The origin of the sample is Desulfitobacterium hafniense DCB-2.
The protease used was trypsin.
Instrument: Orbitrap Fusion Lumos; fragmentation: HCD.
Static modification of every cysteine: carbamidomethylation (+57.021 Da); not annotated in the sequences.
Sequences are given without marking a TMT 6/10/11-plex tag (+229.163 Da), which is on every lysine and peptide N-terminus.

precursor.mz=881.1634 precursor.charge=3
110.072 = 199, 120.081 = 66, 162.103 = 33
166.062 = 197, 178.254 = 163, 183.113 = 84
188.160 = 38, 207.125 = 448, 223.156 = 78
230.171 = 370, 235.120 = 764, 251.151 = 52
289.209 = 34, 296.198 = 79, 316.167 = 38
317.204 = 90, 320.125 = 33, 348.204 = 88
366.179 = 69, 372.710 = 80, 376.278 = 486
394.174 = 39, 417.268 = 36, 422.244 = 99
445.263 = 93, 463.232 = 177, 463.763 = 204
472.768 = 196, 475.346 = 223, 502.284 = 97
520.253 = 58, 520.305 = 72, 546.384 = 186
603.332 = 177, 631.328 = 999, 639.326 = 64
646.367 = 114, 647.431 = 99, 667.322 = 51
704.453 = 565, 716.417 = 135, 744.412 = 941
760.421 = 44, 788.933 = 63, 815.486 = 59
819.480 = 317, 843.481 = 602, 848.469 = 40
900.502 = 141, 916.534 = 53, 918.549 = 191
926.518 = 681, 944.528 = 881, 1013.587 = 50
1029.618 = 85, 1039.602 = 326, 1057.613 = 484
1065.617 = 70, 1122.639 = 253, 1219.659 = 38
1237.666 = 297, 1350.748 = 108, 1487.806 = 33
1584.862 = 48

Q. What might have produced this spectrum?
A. SQGEIVTLPHIDGFVDGTAVK (99%)

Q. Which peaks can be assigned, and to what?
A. imm(H) (110.072) | imm(F) (120.081) | PH-CO internal (207.125) | HI-CO internal (223.156) | whole tag (230.171) | PH internal (235.120) | HI internal (251.151) | a1 (289.209) | b1 (317.204) | DGF internal (320.125) | LPH internal (348.204) | HID internal (366.179) | y1 (376.278) | a2 (417.268) | b2 (445.263) | PHID internal (463.232) | y2 (475.346) | b3 (502.284) | PHIDG internal (520.253) | y3 (546.384) | a4 (603.332) | b4 (631.328) | b10++ (646.367) | y4 (647.431) | PHIDGF internal (667.322) | y5 (704.453) | a5 (716.417) | b5 (744.412) | b12++ (760.421) | b13++ (788.933) | a6 (815.486) | y6 (819.480) | b6 (843.481) | a7 (916.534) | y7 (918.549) | b7-H2O (926.518) | b7 (944.528) | a8 (1029.618) | b8-H2O (1039.602) | b8 (1057.613) | y8 (1065.617) | y9 (1122.639) | y10-H2O (1219.659) | y10 (1237.666) | y11 (1350.748) | y12 (1487.806) | y13 (1584.862)

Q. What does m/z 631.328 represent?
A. The ion b4 accounts for m/z 631.328: the first 4 residues (SQGE), charge 1+.